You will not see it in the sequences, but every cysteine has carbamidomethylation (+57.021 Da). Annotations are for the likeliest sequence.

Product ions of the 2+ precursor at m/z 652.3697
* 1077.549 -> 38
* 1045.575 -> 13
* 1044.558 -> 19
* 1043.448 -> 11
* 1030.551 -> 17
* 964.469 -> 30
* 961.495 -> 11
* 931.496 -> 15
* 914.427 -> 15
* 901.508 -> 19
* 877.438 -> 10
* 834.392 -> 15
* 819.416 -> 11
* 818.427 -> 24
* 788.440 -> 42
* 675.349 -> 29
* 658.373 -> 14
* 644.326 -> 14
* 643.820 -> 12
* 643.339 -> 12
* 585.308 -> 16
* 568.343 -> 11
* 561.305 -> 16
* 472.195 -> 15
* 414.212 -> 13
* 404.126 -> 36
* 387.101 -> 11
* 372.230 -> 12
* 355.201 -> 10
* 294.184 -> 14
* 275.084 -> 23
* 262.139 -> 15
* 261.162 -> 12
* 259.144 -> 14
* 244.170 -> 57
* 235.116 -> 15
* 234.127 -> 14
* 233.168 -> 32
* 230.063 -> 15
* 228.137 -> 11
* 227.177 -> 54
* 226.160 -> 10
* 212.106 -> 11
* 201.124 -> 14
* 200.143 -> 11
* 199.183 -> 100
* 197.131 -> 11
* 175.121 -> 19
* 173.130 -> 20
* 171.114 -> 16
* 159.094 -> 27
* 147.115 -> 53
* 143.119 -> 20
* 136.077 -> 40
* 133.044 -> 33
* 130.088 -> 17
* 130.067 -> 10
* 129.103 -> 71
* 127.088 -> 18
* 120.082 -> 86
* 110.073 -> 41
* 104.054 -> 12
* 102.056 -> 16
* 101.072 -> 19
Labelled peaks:
147.115 → y1
244.170 → y2
877.438 → y7
964.469 → y8
1077.549 → y9
227.177 → b2
129.103 → y1-18
130.088 → y1-17
199.183 → a2
102.056 → imm(E)
120.082 → imm(F)
Best match: IILSEEFIDPK, 99%
Formula: C61H98N12O19 | Calculated mass: 1302.7071 Da | Cleavages seen: 5 of 10 | Protein match: Vang-like protein 1 (VANGL1, Q8TAA9) | Location: 500-510 | Protein's organism: Homo sapiens | Order taken from the database: E5-D9

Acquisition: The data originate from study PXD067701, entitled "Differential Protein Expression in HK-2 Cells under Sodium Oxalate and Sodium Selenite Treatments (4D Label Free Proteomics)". The sample was taken from Homo sapiens. Experimental condition: strain: HK-2; material: cells. The peptides come from proteins digested with trypsin. Mass spectrometer: Q Exactive. Fragmentation method: HCD.